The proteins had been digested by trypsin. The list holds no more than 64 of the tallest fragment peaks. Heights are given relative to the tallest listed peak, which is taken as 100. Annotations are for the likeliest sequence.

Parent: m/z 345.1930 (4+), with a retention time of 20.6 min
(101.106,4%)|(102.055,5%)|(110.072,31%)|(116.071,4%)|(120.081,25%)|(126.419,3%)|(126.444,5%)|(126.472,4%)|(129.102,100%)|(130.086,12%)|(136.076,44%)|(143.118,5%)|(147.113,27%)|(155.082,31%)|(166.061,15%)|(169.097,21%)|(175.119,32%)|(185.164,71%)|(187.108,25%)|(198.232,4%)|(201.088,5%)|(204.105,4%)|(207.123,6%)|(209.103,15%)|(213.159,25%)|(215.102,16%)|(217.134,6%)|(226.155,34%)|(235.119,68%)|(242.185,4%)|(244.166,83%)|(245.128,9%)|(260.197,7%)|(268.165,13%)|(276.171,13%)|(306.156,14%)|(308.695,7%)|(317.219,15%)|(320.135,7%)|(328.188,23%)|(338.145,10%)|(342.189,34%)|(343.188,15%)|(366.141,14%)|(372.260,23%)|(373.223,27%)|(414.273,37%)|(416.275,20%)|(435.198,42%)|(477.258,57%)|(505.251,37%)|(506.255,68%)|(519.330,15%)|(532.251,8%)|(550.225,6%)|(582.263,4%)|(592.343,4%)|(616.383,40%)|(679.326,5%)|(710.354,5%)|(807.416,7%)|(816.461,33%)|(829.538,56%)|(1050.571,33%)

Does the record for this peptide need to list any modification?
Negative.

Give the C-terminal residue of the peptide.
K = lysine.

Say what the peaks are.
129.102 = y1-H2O, 244.166 = y2, 185.164 = a2, 477.258 = y8++, 435.198 = internal-PHAE, 616.383 = y5, 226.155 = y2-H2O, 816.461 = y7, 1050.571 = y9, 110.072 = immonium H, 373.223 = internal-PFK, 147.113 = y1, 120.081 = immonium F, 213.159 = b2, 372.260 = y3, 328.188 = b3, 519.330 = y4, 306.156 = internal-PHA, 130.086 = y1-NH3, 338.145 = internal-HAE, 532.251 = internal-PHAEP, 320.135 = internal-HAE-H2O, 308.695 = y5++, 102.055 = immonium E, 101.106 = immonium K

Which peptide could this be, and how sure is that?
LVDPHAEPFKPK
Est. probability: 99%
Further peaks fit a co-eluting peptide: RGQYIPGLK (3+), giving 260.197 = y2, 317.219 = y3, 342.189 = b3, 414.273 = y4, 505.251 = b4